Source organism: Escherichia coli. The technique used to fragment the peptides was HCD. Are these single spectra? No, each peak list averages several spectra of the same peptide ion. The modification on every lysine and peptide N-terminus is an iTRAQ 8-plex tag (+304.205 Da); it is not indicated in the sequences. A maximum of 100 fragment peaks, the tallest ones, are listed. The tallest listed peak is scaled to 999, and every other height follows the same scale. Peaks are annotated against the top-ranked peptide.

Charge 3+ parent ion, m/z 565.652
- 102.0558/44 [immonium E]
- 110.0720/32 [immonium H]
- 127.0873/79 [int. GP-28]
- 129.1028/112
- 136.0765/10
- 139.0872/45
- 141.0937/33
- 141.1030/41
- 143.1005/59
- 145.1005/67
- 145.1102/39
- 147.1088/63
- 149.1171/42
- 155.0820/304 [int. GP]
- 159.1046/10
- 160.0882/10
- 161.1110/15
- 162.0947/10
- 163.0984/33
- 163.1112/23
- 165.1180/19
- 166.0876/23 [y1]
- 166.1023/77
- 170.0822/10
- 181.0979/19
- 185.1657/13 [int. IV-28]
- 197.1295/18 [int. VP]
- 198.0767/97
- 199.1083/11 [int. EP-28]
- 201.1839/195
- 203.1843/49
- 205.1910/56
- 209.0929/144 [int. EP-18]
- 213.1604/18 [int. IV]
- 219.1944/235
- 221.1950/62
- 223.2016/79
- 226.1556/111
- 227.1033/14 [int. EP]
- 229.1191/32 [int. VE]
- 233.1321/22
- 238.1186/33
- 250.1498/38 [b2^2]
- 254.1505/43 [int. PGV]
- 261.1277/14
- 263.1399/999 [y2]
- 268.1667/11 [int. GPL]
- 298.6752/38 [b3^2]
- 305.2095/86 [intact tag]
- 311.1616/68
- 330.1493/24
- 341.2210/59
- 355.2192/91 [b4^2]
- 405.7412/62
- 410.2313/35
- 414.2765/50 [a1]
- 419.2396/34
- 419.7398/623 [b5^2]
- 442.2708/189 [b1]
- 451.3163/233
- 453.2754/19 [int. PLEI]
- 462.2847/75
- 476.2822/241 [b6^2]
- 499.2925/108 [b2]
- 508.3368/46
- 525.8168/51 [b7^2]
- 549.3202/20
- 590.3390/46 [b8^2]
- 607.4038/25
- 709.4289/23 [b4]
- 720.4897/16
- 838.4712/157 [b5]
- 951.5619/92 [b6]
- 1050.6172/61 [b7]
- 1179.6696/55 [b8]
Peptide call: HGPLEIVEPGVPF
Posterior probability: 99%
PTMs: only the fixed ones; Elemental formula: C73[13C]7H123N18[15N]O21; Calculated monoisotopic mass: 1693.9346 Da; Intensity explained: 61%; From protein: Fructoselysine 6-phosphate deglycase (frlB, P0AC00)